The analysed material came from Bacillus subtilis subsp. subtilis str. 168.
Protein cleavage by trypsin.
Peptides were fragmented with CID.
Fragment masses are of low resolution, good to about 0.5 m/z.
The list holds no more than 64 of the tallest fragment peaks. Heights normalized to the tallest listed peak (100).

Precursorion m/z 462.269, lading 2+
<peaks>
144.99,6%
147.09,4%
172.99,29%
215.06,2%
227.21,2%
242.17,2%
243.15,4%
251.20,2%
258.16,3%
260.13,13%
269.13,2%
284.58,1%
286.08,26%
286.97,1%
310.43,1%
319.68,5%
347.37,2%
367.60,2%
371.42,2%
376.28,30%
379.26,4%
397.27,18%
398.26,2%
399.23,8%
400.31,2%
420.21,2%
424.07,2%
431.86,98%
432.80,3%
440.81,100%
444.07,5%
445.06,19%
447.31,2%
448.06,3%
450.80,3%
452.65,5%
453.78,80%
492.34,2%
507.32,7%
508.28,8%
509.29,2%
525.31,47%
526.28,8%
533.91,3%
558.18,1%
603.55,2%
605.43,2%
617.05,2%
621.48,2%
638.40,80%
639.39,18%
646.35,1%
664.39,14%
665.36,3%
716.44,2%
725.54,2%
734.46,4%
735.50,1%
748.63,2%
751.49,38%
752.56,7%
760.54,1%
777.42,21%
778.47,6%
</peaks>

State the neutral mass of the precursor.
Using (m/z − 1.00728) × 2, the mass is 922.523 Da.

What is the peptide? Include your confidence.
[Carbamyl]-EIIQHIK [strong, 90%]

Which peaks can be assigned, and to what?
638.40: y5, 525.31: y4, 751.49: y6, 376.28: y6²⁺, 172.99: b1, 286.08: b2, 777.42: b6, 639.39: y5 M+1, 397.27: y3, 664.39: b5, 260.13: y2, 508.28: y4-NH3, 526.28: y4 M+1, 399.23: b3, 507.32: y4-H2O, 752.56: y6 M+1, 778.47: b6 M+1, 144.99: a1, 319.68: y5²⁺, 734.46: y6-NH3, 147.09: y1, 243.15: y2-NH3, 379.26: y3-H2O, 258.16: a2, 665.36: b5 M+1, 242.17: y2-H2O, 398.26: y3 M+1, 400.31: b3 M+1, 735.50: y6-NH3 M+1

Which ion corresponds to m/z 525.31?
Ion: y4. m/z: 525.31. Corresponds to the last 4 residues (QHIK), charge 1+.

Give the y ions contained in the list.
y1, y2, y3, y4, y5 and y6.